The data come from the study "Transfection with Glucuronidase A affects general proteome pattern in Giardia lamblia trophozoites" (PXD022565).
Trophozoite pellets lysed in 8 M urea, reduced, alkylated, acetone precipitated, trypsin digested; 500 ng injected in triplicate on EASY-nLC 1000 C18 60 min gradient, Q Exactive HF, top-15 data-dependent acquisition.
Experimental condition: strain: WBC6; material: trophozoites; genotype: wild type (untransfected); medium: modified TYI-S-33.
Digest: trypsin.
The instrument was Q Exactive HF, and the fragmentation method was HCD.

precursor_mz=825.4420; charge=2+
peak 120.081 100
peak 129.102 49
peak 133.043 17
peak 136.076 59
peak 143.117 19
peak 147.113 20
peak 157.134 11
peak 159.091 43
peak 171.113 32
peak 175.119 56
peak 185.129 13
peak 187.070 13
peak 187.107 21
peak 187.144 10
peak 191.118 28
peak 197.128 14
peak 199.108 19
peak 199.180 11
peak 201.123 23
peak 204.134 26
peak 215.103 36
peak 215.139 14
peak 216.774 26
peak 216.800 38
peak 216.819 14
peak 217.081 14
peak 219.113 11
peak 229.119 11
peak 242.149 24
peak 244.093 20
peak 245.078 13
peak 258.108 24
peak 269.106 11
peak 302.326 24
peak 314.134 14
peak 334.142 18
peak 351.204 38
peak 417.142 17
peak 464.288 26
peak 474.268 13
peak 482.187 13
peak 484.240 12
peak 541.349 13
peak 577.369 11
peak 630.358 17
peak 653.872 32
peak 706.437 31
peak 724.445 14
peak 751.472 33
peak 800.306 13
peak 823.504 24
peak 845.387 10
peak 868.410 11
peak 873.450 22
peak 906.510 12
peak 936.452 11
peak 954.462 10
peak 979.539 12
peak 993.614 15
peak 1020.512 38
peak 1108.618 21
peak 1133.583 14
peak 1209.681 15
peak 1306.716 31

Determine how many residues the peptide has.
15 residues in total.

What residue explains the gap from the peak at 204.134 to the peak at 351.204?
They sit 147.070 apart, and that matches phenylalanine (F) (residue mass 147.068).

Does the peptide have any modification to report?
No, none to report.

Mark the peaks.
147.113 = y1 +K | 204.134 = y2 +G | 351.204 = y3 +F | 464.288 = y4 +L | 577.369 = y5 +I | 724.445 = y6 +F | 823.504 = y7 +V | 993.614 = y9 +GL | 1209.681 = y11 +TD | 1306.716 = y12 +P | 653.872 = y12^2+ | 215.103 = b2 +VD | 129.102 = y1-H2O | 187.107 = a2 | 314.134 = int PTD | 484.240 = int PTDGL | 120.081 = imm. F

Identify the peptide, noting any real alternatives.
VDEPTDGLVFILFGK (confident, 99%)